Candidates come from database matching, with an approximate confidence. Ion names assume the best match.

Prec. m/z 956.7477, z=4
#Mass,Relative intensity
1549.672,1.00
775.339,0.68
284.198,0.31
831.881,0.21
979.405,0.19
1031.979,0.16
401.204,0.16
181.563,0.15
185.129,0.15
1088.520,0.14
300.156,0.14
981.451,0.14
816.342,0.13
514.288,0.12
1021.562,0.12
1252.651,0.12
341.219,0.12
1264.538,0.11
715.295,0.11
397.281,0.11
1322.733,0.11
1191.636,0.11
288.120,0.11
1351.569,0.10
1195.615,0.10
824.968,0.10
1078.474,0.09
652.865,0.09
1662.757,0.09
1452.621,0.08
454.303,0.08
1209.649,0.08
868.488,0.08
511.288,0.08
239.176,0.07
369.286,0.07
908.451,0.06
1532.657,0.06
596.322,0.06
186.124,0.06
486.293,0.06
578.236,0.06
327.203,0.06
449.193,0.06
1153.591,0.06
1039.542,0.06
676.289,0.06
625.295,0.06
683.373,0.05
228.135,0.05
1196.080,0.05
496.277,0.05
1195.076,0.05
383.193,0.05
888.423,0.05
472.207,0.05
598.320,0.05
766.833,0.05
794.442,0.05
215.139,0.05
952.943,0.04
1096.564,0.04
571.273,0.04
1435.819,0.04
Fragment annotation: [(449.193, "y3 +NC(+57.02)R"), (578.236, "y4 +E"), (715.295, "y5 +H"), (816.342, "y6 +T"), (979.405, "y7 +Y"), (1078.474, "y8 +V"), (1264.538, "y10 +GE"), (1351.569, "y11 +S"), (676.289, "y11^2"), (1452.621, "y12 +T"), (1549.672, "y13 +P"), (775.339, "y13^2"), (1662.757, "y14 +L"), (831.881, "y14^2"), (888.423, "y15^2 +L"), (952.943, "y16^2 +E"), (981.451, "y17^2 +G"), (1031.979, "y18^2 +T"), (1088.520, "y19^2 +L"), (1195.076, "y21^2 +NV"), (185.129, "b2 +IA"), (284.198, "b3 +V"), (397.281, "b4 +I"), (454.303, "b5 +G"), (511.288, "b11^2"), (1209.649, "b13 +ST"), (1322.733, "b14 +L"), (1435.819, "b15 +I"), (824.968, "b17^2 +NV"), (1532.657, "y13-17"), (766.833, "y13-17^2"), (596.322, "b13-18^2"), (652.865, "b14-18^2"), (369.286, "a4"), (215.139, "int. TL"), (228.135, "int. IN"), (288.120, "int. TGE"), (300.156, "int. GEL"), (327.203, "int. INV"), (341.219, "int. LIN"), (401.204, "int. LTGE"), (472.207, "int. PTSGE"), (571.273, "int. PTSGEV")]
Top hit: IAVIGPNGAGK(+43.01)STLINVLTGELLPTSGEVYTHENC(+57.02)R - 0.80

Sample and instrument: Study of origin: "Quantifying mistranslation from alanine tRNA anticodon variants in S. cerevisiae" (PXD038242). Sampled organism(s): Saccharomyces cerevisiae. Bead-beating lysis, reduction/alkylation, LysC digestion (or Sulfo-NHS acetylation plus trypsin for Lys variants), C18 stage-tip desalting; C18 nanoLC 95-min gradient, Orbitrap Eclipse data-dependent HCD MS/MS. The digest was prepared with trypsin. MS/MS on Orbitrap Eclipse, fragmentation by HCD.